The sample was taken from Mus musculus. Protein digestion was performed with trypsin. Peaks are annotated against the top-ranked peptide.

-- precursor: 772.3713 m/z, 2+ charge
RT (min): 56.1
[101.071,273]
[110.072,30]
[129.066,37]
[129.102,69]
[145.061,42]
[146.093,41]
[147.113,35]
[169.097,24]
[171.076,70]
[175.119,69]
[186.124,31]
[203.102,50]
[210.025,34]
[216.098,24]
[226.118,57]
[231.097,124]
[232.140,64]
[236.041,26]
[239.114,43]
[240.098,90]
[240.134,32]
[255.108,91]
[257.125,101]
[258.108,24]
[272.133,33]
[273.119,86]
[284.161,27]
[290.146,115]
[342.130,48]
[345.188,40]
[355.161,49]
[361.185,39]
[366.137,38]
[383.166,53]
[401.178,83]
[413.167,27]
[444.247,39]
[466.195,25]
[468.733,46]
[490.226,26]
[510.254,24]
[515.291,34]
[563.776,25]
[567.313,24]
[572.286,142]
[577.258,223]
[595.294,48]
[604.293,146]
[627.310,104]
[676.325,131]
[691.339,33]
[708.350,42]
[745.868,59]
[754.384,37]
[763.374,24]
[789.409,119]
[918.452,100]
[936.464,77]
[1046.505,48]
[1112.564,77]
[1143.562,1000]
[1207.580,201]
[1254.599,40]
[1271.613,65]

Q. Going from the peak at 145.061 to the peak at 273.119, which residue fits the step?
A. The residue mass of glutamine (Q) is 128.059, which matches the gap of 128.058.

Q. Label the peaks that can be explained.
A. {"175.119": "y1+ +R", "232.140": "y2+ +G", "361.185": "y3+ +E", "490.226": "y4+ +E", "577.258": "y5+ +S", "676.325": "y6+ +V", "789.409": "y7+ +L", "918.452": "y8+ +E", "1046.505": "y9+ +Q", "1143.562": "y10+ +P", "572.286": "y10++", "1271.613": "y11+ +Q", "145.061": "b2+ +GS", "273.119": "b3+ +Q", "401.178": "b4+ +Q", "563.776": "y10-NH3++", "1254.599": "y11-NH3+", "627.310": "y11-H2O++", "691.339": "y12-H2O++", "255.108": "b3-H2O+", "383.166": "b4-H2O+", "216.098": "int(SQ)", "226.118": "int(QP)", "240.098": "int(QE-H2O)", "257.125": "int(QQ)", "258.108": "int(QE)", "355.161": "int(PQE)", "567.313": "int(PQELV)", "101.071": "immonium Q"}

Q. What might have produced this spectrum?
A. GSQQPQELVSEEGR [99%]